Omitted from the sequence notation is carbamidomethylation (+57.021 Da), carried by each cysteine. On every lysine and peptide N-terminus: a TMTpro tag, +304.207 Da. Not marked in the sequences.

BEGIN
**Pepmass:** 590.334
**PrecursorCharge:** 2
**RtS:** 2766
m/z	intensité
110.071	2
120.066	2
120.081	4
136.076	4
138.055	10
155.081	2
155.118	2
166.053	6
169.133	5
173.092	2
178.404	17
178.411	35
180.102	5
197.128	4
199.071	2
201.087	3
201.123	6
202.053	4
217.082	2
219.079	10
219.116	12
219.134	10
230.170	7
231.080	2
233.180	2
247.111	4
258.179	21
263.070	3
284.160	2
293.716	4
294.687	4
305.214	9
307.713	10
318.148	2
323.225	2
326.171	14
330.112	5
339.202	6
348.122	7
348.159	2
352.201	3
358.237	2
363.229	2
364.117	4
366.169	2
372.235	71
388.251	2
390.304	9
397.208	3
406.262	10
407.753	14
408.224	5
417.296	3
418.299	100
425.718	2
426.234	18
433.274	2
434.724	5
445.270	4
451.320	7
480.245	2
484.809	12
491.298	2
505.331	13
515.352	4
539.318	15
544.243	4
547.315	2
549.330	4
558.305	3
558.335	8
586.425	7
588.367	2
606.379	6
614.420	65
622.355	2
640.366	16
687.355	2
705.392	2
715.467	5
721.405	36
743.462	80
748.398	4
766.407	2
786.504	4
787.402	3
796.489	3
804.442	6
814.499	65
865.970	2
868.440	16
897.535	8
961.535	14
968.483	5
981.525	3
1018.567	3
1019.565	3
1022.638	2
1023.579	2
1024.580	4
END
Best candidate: LPVEAM[Oxidation]VT (secure, 99%)
Monoisotopic mass: 1178.6542 Da | Matched intensity: 45% | Bond coverage: 7 of 7 | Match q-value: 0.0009 | Organism: Homo sapiens | Neutral mass: 1178.653 Da | Stretches of unproven order: none
Identified fragments:
  120.066 y1 +T
  219.134 y2 +V
  366.169 y3 +M[Oxidation]
  418.299 b1 +L
  515.352 b2 +P
  614.420 b3 +V
  743.462 b4 +E
  814.499 b5 +A
  961.535 b6 +M[Oxidation]
  201.123 y2-H2O
  348.159 y3-H2O
  796.489 b5-H2O
  897.535 b6-CH4SO
  390.304 a1
  586.425 a3
  715.467 a4
  786.504 a5
  558.335 p-CH4SO 2+
  318.148 int AM[Oxidation]V
  326.171 int PVE
  330.112 int EAM[Oxidation]-H2O
  348.122 int EAM[Oxidation]
  397.208 int PVEA
  544.243 int PVEAM[Oxidation]
  305.214 intact tag

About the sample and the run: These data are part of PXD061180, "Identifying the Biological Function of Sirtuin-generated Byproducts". The sample originates from Homo sapiens. Sample conditions: strain: HCT116; material: cell lysate; extract: soluble fraction after 48-58 °C heat gradient; multiplexed treatments: water control, O-acetyl-ADP-ribose, ADP-ribose, nicotinamide, NAD, AMP (1 mM each). The protease used was trypsin. Spectra from Orbitrap Fusion Lumos, fragmentation method HCD.